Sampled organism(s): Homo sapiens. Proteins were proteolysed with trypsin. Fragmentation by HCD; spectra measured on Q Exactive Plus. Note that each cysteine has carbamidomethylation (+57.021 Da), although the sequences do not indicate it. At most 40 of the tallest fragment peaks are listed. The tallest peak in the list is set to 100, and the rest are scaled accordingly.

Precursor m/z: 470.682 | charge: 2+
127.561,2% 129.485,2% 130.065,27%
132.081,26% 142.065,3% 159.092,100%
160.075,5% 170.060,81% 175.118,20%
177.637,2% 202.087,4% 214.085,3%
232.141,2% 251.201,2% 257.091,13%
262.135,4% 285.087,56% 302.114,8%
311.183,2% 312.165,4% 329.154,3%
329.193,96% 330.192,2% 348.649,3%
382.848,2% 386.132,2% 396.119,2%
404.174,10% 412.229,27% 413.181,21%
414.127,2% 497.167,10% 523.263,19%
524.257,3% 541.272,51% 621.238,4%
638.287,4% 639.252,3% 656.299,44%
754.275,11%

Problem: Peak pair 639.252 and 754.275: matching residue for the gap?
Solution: Gap: 115.023 | Match: aspartate (D) | Residue mass: 115.027

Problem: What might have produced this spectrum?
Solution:
#1 WDET(ph)PGR | near certain, 99%

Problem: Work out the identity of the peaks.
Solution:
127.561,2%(n/a) 129.485,2%(n/a) 130.065,27%(n/a)
132.081,26%(n/a) 142.065,3%(n/a) 159.092,100%(imm. W)
160.075,5%(n/a) 170.060,81%(n/a) 175.118,20%(y1+)
177.637,2%(n/a) 202.087,4%(n/a) 214.085,3%(n/a)
232.141,2%(y2+) 251.201,2%(n/a) 257.091,13%(n/a)
262.135,4%(n/a) 285.087,56%(n/a) 302.114,8%(b2+)
311.183,2%(y3-H2O+) 312.165,4%(y3-NH3+) 329.154,3%(n/a)
329.193,96%(y3+) 330.192,2%(n/a) 348.649,3%(n/a)
382.848,2%(n/a) 386.132,2%(n/a) 396.119,2%(n/a)
404.174,10%(n/a) 412.229,27%(y4-H3PO4+) 413.181,21%(n/a)
414.127,2%(n/a) 497.167,10%(n/a) 523.263,19%(n/a)
524.257,3%(n/a) 541.272,51%(y5-H3PO4+) 621.238,4%(y5-H2O+)
638.287,4%(n/a) 639.252,3%(y5+) 656.299,44%(y6-H3PO4+)
754.275,11%(y6+)

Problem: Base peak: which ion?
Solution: It is imm. W at m/z 159.092: the immonium ion of tryptophan.

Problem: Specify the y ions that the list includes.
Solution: y1, y2, y3, y5 and y6.

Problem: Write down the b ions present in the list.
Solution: b2.